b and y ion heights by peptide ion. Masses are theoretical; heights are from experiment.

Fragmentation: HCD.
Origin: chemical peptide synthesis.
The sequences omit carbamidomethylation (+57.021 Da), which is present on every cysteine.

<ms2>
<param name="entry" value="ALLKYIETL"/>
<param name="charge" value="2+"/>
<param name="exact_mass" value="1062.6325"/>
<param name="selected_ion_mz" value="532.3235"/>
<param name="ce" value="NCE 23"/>
<mz_array>132.102 185.128 233.150 298.213 362.192 416.252 426.307 440.263 466.776 475.276 496.805 589.371 638.340 702.455 766.435 831.497 879.519 932.545</mz_array>
<intensity_array>6201 4500 10000 900 1100 1100 500 500 2100 200 400 900 300 2800 1700 8301 5200 5000</intensity_array>
<ion>"y(1)" "b(2)" "y(2)" "b(3)" "y(3)" "b(7)++" "b(4)" "y(7)++" "b(8)++" "y(4)" "y(8)++" "b(5)" "y(5)" "b(6)" "y(6)" "b(7)" "y(7)" "b(8)"</ion>
</ms2>

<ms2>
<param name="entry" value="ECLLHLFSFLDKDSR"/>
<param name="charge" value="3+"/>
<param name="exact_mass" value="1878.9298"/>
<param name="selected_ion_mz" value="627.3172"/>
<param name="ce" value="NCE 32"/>
<mz_array>175.119 253.140 262.151 290.081 310.654 367.196 377.178 403.165 440.730 484.246 505.273 557.780 614.322 620.300 653.308 682.852 688.339 733.384 739.394 766.392 795.936 809.900 853.416 875.951 880.452 967.484 1000.492 1114.553 1147.560 1227.637</mz_array>
<intensity_array>2600 1300 10000 3999 1300 1600 2800 1899 1000 1600 3899 2200 3401 8599 1000 8501 700 4099 2800 1400 3101 600 600 1000 2000 3201 1400 4399 600 2000</intensity_array>
<ion>"y(1)" "y(4)++" "y(2)" "b(2)" "y(5)++" "y(6)++" "y(3)" "b(3)" "y(7)++" "y(8)++" "y(4)" "y(9)++" "y(10)++" "y(5)" "b(5)" "y(11)++" "b(11)++" "y(6)" "y(12)++" "b(6)" "y(13)++" "b(13)++" "b(14)++" "y(14)++" "y(7)" "y(8)" "b(8)" "y(9)" "b(9)" "y(10)"</ion>
</ms2>

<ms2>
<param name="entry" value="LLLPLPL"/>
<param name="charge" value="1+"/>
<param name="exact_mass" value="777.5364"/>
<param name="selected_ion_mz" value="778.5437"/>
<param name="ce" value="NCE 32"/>
<mz_array>227.175 229.155 340.259 342.239 437.312 439.292 550.396 552.376 647.449</mz_array>
<intensity_array>2400 10000 600 900 1700 1300 300 500 100</intensity_array>
<ion>"b(2)" "y(2)" "b(3)" "y(3)" "b(4)" "y(4)" "b(5)" "y(5)" "b(6)"</ion>
</ms2>

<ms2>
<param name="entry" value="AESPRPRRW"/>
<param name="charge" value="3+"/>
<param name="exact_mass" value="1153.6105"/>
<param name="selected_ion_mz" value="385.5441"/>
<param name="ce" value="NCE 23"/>
<mz_array>201.087 288.119 307.680 434.257 475.768 477.773 542.294</mz_array>
<intensity_array>3675 612 408 1633 408 10000 4898</intensity_array>
<ion>"b(2)" "b(3)" "y(4)++" "y(6)++" "b(8)++" "y(7)++" "y(8)++"</ion>
</ms2>

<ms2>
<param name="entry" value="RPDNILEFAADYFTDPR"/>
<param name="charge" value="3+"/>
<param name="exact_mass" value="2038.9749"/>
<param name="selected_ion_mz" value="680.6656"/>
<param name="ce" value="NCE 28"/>
<mz_array>175.119 272.172 355.203 387.199 419.725 483.231 488.246 493.259 528.777 596.315 621.809 635.315 709.399 798.378 838.442 913.405 984.442 985.510 1055.479 1056.547 1127.584 1202.548 1242.611 1405.675</mz_array>
<intensity_array>600 10000 400 500 1400 400 1600 1700 2300 2000 600 3401 2100 2100 5601 2800 2500 2300 700 1400 500 500 2100 600</intensity_array>
<ion>"y(1)" "y(2)" "b(6)++" "y(3)" "b(7)++" "b(4)" "y(4)" "b(8)++" "b(9)++" "b(5)" "b(11)++" "y(5)" "b(6)" "y(6)" "b(7)" "y(7)" "y(8)" "b(8)" "y(9)" "b(9)" "b(10)" "y(10)" "b(11)" "b(12)"</ion>
</ms2>

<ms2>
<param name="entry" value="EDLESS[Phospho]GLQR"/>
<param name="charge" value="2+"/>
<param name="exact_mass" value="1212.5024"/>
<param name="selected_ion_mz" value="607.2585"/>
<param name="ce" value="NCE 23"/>
<mz_array>175.119 245.077 303.178 358.161 416.262 428.682 473.283 485.224 487.203 542.737 727.313 856.356 969.440</mz_array>
<intensity_array>5098 4900 3501 2300 1100 2100 3899 6001 1400 1300 10000 4099 2600</intensity_array>
<ion>"y(1)" "b(2)" "y(2)" "b(3)" "y(3)" "y(7)++" "y(4)" "y(8)++" "b(4)" "y(9)++" "y(6)" "y(7)" "y(8)"</ion>
</ms2>

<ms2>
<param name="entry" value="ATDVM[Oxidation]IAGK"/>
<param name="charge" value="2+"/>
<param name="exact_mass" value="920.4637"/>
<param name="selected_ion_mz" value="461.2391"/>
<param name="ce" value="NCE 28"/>
<mz_array>147.113 173.092 204.134 275.171 288.119 317.683 375.197 387.187 388.255 425.721 535.291 634.359 647.307 749.386 850.434</mz_array>
<intensity_array>300 3701 1700 1600 900 300 300 300 1100 1801 2800 2500 300 10000 1200</intensity_array>
<ion>"y(1)" "b(2)" "y(2)" "y(3)" "b(3)" "y(6)++" "y(7)++" "b(4)" "y(4)" "y(8)++" "y(5)" "y(6)" "b(6)" "y(7)" "y(8)"</ion>
</ms2>

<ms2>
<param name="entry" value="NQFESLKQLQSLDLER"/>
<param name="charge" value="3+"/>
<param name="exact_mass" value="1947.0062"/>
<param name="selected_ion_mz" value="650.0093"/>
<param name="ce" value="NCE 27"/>
<mz_array>175.119 243.109 304.162 390.177 417.246 430.727 488.248 519.220 532.273 544.790 608.820 615.346 645.357 671.888 715.404 719.336 732.389 779.925 847.431 853.460 860.447 973.531 975.489 1088.573 1101.590 1229.685</mz_array>
<intensity_array>300 3501 200 900 800 100 200 200 1200 200 200 1100 900 600 2500 100 3301 3401 100 10000 1600 800 300 200 800 200</intensity_array>
<ion>"y(1)" "b(2)" "y(2)" "b(3)" "y(3)" "y(7)++" "b(8)++" "b(4)" "y(4)" "b(9)++" "b(10)++" "y(10)++" "y(5)" "y(11)++" "y(12)++" "b(6)" "y(6)" "y(13)++" "b(7)" "y(14)++" "y(7)" "y(8)" "b(8)" "b(9)" "y(9)" "y(10)"</ion>
</ms2>